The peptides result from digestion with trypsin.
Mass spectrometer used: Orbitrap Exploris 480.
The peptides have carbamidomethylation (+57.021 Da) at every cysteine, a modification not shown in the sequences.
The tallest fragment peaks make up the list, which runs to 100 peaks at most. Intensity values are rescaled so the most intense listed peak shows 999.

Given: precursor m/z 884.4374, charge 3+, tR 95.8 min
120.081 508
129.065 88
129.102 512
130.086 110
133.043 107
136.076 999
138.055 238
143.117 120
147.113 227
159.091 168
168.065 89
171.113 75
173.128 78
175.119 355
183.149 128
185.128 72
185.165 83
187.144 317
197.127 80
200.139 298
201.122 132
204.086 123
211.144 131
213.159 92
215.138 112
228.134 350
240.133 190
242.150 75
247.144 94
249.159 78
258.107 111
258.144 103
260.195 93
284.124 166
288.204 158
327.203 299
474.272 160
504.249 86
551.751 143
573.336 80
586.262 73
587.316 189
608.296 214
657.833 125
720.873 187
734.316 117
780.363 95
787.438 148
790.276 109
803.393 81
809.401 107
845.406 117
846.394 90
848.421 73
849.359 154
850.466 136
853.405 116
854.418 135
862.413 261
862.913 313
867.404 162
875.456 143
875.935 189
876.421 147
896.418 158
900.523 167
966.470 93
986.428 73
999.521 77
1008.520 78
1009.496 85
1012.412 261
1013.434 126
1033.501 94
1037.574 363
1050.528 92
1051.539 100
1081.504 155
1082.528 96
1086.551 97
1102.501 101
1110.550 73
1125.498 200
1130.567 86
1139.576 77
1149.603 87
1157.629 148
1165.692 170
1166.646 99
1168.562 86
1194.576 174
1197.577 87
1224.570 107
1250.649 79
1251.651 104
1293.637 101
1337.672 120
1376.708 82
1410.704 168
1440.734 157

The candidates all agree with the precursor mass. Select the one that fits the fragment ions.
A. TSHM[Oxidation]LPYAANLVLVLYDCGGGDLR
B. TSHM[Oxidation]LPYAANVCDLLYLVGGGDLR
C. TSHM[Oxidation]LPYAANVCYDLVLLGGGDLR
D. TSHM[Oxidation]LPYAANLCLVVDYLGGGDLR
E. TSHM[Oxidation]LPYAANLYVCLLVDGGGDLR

Select A (TSHM[Oxidation]LPYAANLVLVLYDCGGGDLR). b and y ions with a match: 14 for A, 6 for B, 6 for C, 7 for D and 8 for E.

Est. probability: 99%
Assignments: 133.04 immonium C(cam), 136.08 immonium Y, 175.12 y1, 288.20 y2, 327.20 int. NLV, 551.75 b10²⁺, 586.26 b5, 608.30 b11²⁺, 657.83 b12²⁺, 734.32 y7, 846.39 b7, 849.36 y8, 1012.41 y9, 1102.50 b10, 1125.50 y10, 1197.58 b11-H2O, 1224.57 y11, 1250.65 b12-CH4SO, 1251.65 b12-CH4SO M+1, 1337.67 y12, 1410.70 b13-NH3